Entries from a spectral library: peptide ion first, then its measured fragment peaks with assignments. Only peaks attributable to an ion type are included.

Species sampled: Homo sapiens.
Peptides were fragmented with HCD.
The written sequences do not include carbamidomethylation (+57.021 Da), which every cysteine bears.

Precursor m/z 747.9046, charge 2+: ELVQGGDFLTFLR
101.071 136 immonium Q
102.055 48 a1
120.081 244 immonium F
175.119 157 y1
185.164 106 int. LV-CO
213.160 99 int. LV
215.140 438 a2
225.124 53 b2-H2O
228.135 201 int. VQ
243.134 597 b2
324.190 57 b3-H2O
342.202 109 b3
435.269 113 y3
536.322 186 y4
568.297 132 y10-H2O++
568.796 177 y10-NH3++
577.303 55 y10++
649.405 114 y5
796.469 170 y6
968.510 160 y8
1025.546 999 y9
1136.582 249 y10-NH3
1153.597 370 y10
1252.663 135 y11
Probability: 0.99